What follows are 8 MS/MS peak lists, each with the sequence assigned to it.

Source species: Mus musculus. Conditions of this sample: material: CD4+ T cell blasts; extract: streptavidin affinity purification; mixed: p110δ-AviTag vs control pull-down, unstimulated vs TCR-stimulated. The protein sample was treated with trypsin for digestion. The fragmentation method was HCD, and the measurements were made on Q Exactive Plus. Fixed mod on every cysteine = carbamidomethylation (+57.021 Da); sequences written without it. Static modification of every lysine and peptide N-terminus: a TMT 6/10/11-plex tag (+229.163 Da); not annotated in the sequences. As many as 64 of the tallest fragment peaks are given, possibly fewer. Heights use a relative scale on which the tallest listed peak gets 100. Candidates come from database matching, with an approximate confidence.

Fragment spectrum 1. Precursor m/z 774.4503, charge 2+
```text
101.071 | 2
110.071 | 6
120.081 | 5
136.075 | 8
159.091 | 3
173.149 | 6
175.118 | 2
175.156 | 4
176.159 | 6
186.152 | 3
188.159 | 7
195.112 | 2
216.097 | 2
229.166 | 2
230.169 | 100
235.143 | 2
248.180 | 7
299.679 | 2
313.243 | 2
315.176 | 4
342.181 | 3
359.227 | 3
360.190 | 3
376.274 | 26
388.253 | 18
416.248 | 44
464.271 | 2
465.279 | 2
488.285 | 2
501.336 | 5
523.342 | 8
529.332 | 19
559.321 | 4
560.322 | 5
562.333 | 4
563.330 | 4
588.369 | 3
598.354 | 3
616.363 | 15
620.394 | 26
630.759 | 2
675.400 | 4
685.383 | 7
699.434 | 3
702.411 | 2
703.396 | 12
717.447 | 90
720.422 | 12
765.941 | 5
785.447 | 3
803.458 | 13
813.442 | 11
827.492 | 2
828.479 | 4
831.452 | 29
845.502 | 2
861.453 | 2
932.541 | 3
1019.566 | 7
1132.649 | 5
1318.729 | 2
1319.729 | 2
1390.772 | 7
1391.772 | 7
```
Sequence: WLSSQPPFK, very strong, 99%
Molecular formula: C69[13C]8H116N14[15N]2O17
Precursor mass error: -3.4 ppm
Organism: Mus musculus
Peak labels:
- 376.274: y1
- 523.342: y2
- 620.394: y3
- 717.447: y4
- 359.227: y4++
- 845.502: y5
- 932.541: y6
- 1019.566: y7
- 1132.649: y8
- 416.248: b1
- 529.332: b2
- 616.363: b3
- 703.396: b4
- 831.452: b5
- 699.434: y4-H2O
- 828.479: y5-NH3
- 598.354: b3-H2O
- 685.383: b4-H2O
- 813.442: b5-H2O
- 388.253: a1
- 501.336: a2
- 588.369: a3
- 675.400: a4
- 803.458: a5
- 765.941: precursor-NH3++
- 195.112: int PP
- 216.097: int SQ
- 342.181: int PPF
- 101.071: immonium Q
- 120.081: immonium F
- 159.091: immonium W
- 230.169: tag ion

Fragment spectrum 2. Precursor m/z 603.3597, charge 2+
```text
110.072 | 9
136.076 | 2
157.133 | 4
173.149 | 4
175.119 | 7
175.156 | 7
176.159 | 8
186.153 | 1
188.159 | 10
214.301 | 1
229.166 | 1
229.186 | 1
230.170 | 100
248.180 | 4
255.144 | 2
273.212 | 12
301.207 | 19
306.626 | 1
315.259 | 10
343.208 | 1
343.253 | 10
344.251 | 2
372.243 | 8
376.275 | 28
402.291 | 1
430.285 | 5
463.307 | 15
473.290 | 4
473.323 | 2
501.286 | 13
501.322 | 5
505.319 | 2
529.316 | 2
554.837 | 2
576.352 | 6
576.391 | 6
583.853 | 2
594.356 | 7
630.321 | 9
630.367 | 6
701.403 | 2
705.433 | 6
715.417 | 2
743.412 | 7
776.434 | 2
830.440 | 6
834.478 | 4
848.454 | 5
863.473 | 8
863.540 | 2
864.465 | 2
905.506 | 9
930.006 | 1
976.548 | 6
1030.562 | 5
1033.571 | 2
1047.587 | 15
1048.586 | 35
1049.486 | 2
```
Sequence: AAEELSK, very strong, 99%
Molecular formula: C47[13C]8H94N10[15N]2O17
Precursor mass error: -1.7 ppm
Organism: Mus musculus
Peak labels:
- 376.275: y1
- 463.307: y2
- 576.391: y3
- 705.433: y4
- 834.478: y5
- 905.506: y6
- 301.207: b1
- 372.243: b2
- 501.286: b3
- 743.412: b5
- 830.440: b6
- 273.212: a1
- 344.251: a2
- 473.290: a3
- 715.417: a5
- 594.356: precursor-H2O++
- 230.170: tag ion

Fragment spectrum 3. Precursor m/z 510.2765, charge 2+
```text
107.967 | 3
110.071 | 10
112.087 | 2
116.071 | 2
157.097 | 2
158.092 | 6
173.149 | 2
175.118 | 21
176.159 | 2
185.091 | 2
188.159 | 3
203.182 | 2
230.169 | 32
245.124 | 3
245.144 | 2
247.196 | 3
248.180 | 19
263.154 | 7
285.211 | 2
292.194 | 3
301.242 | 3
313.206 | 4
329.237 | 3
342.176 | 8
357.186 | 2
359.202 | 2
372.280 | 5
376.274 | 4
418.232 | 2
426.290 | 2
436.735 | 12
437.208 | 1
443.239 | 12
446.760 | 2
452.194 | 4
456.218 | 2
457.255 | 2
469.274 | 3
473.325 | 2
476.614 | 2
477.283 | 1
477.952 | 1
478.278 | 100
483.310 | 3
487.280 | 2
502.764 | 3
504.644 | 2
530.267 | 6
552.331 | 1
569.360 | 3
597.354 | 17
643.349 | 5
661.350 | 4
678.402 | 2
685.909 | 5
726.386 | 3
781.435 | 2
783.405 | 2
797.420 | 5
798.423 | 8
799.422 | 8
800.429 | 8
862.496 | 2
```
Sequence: M[+15.9949]LGNPSR, strong, 90%
Molecular formula: C39[13C]4H75N12[15N]O13S
Precursor mass error: -4.7 ppm
Organism: Mus musculus
Peak labels:
- 175.118: y1
- 359.202: y3
- 530.267: y5
- 643.349: y6
- 661.350: b4
- 158.092: y1-NH3
- 245.124: y2-NH3
- 342.176: y3-NH3
- 456.218: y4-NH3
- 426.290: b2-CH4SO
- 483.310: b3-CH4SO
- 597.354: b4-CH4SO
- 781.435: b6-CH4SO
- 478.278: precursor-CH4SO++
- 112.087: immonium R-NH3
- 230.169: tag ion

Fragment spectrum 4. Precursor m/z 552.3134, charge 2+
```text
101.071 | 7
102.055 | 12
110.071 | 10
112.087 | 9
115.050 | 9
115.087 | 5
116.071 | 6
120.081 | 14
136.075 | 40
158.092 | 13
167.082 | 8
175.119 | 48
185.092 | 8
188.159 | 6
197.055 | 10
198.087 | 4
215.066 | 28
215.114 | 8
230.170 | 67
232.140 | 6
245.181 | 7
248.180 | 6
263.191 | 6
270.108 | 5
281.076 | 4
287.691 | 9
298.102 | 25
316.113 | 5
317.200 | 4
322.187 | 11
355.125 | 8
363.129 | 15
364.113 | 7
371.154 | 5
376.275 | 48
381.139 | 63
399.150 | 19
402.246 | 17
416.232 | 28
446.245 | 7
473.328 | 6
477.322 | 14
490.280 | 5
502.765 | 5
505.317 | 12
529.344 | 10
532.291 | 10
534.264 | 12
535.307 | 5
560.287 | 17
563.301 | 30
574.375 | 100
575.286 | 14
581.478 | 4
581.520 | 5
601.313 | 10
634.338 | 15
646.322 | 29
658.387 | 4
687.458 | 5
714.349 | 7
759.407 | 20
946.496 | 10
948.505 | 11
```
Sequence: SEEALIGR, very strong, 99%
Molecular formula: C44[13C]4H83N12[15N]O16
Precursor mass error: -5.7 ppm
Organism: Mus musculus
Peak labels:
- 175.119: y1
- 232.140: y2
- 529.344: y5
- 658.387: y6
- 317.200: b1
- 446.245: b2
- 575.286: b3
- 646.322: b4
- 759.407: b5
- 158.092: y1-NH3
- 215.114: y2-NH3
- 102.055: immonium E
- 112.087: immonium R-NH3
- 230.170: tag ion

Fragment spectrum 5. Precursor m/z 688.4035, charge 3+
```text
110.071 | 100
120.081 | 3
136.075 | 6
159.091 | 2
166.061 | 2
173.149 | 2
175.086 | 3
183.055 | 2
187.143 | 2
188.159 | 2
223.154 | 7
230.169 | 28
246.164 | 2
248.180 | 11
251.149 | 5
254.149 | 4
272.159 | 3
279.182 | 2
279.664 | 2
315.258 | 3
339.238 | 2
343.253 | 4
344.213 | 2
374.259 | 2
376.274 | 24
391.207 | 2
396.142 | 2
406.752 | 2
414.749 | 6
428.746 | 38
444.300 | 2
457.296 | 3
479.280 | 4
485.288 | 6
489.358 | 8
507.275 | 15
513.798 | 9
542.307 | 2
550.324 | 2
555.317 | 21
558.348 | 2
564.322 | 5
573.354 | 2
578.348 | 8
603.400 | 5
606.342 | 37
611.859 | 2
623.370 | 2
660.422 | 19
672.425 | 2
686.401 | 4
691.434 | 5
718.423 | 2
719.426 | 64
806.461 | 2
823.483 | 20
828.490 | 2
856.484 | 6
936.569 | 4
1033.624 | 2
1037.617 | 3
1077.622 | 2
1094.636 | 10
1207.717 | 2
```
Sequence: GGYVLHIGTIYGNLK, very strong, 99%
Molecular formula: C91[13C]8H157N21[15N]2O24
Precursor mass error: -4.6 ppm
Organism: Mus musculus
Peak labels:
- 376.274: y1
- 489.358: y2
- 603.400: y3
- 660.422: y4
- 823.483: y5
- 936.569: y6
- 1037.617: y7
- 1094.636: y8
- 1207.717: y9
- 344.213: b2
- 507.275: b3
- 606.342: b4
- 719.426: b5
- 856.484: b6
- 428.746: b6++
- 485.288: b7++
- 513.798: b8++
- 564.322: b9++
- 806.461: y5-NH3
- 555.317: b9-H2O++
- 611.859: b10-H2O++
- 479.280: a3
- 578.348: a4
- 691.434: a5
- 828.490: a6
- 223.154: int LH-CO
- 251.149: int LH
- 254.149: int IGT-H2O
- 272.159: int IGT
- 110.071: immonium H
- 136.075: immonium Y
- 230.169: tag ion

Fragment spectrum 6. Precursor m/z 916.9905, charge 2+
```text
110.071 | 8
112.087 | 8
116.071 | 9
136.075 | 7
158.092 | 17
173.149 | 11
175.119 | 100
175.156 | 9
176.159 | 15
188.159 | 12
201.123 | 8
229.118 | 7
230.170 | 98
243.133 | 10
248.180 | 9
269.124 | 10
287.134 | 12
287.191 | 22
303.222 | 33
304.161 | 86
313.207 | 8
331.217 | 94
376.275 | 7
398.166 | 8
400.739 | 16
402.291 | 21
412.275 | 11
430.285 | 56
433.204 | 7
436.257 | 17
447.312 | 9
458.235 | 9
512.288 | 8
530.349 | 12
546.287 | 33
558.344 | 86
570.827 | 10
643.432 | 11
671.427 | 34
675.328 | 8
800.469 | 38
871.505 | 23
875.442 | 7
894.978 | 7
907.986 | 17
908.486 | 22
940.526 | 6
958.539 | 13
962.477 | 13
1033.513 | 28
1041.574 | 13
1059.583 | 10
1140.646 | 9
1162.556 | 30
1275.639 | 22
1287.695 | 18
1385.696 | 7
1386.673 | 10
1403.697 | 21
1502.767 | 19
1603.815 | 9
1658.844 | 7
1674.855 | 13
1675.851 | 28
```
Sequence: TVQIEASTVEIEER, very strong, 99%
Molecular formula: C75[13C]4H134N19[15N]O29
Precursor mass error: -3.6 ppm
Organism: Mus musculus
Peak labels:
- 175.119: y1
- 304.161: y2
- 433.204: y3
- 546.287: y4
- 675.328: y5
- 875.442: y7
- 962.477: y8
- 1033.513: y9
- 1162.556: y10
- 1275.639: y11
- 1403.697: y12
- 1502.767: y13
- 331.217: b1
- 430.285: b2
- 558.344: b3
- 671.427: b4
- 800.469: b5
- 871.505: b6
- 958.539: b7
- 1059.583: b8
- 1287.695: b10
- 158.092: y1-NH3
- 287.134: y2-NH3
- 1385.696: y12-H2O
- 1386.673: y12-NH3
- 412.275: b2-H2O
- 940.526: b7-H2O
- 1041.574: b8-H2O
- 1140.646: b9-H2O
- 303.222: a1
- 402.291: a2
- 530.349: a3
- 643.432: a4
- 907.986: precursor-H2O++
- 908.486: precursor-NH3++
- 201.123: int TV
- 229.118: int VE
- 243.133: int IE
- 112.087: immonium R-NH3
- 230.170: tag ion

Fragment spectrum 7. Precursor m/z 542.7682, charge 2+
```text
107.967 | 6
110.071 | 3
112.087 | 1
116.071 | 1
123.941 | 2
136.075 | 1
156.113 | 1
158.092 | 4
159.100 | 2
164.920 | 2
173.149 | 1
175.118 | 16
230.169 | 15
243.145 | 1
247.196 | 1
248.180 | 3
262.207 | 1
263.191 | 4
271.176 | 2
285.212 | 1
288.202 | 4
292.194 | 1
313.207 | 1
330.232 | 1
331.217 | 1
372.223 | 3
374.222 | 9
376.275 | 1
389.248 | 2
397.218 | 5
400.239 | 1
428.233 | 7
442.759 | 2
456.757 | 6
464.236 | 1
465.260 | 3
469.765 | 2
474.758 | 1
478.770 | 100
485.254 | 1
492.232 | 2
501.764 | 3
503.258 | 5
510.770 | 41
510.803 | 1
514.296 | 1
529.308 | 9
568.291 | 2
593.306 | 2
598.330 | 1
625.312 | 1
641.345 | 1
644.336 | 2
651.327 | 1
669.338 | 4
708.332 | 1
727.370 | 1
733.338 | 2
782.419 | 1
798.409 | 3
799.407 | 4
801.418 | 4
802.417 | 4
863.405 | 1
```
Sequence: M[+15.9949]DGM[+15.9949]TIR, strong, 90%
Molecular formula: C40[13C]4H78N11[15N]O15S2
Precursor mass error: -3.4 ppm
Organism: Mus musculus
Peak labels:
- 175.118: y1
- 288.202: y2
- 389.248: y3
- 593.306: y5
- 708.332: y6
- 492.232: b2
- 158.092: y1-NH3
- 271.176: y2-NH3
- 372.223: y3-NH3
- 529.308: y5-CH4SO
- 644.336: y6-CH4SO
- 428.233: b2-CH4SO
- 485.254: b3-CH4SO
- 733.338: b5-CH4SO
- 464.236: a2
- 510.770: precursor-CH4SO++
- 112.087: immonium R-NH3
- 230.169: tag ion

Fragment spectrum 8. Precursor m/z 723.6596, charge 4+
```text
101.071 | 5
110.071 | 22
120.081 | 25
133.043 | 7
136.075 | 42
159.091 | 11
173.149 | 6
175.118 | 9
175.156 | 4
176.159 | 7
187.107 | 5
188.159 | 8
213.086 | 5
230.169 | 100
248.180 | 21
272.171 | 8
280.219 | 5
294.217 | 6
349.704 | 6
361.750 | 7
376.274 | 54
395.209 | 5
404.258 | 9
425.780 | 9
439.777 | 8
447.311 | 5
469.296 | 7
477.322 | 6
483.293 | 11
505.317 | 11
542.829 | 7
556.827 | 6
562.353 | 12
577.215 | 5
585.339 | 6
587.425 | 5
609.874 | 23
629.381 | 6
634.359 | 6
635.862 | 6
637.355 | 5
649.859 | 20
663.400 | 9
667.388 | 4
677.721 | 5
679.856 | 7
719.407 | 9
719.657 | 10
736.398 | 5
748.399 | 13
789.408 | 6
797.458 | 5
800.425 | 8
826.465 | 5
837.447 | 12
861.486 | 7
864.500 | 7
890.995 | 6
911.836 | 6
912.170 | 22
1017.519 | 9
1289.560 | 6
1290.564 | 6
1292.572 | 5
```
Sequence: KYGASFGEFIDKLNEEK, very strong, 99%
Molecular formula: C122[13C]16H215N25[15N]4O37
Precursor mass error: -5.5 ppm
Organism: Mus musculus
Peak labels:
- 376.274: y1
- 505.317: y2
- 634.359: y3
- 748.399: y4
- 861.486: y5
- 609.874: y6++
- 667.388: y7++
- 797.458: y9++
- 587.425: b1
- 294.217: b1++
- 404.258: b3++
- 439.777: b4++
- 483.293: b5++
- 556.827: b6++
- 585.339: b7++
- 649.859: b8++
- 837.447: b11++
- 677.721: b12+++
- 719.407: precursor-NH3++++
- 120.081: immonium F
- 136.075: immonium Y
- 230.169: tag ion
- 719.657: precursor-NH3++++ 13C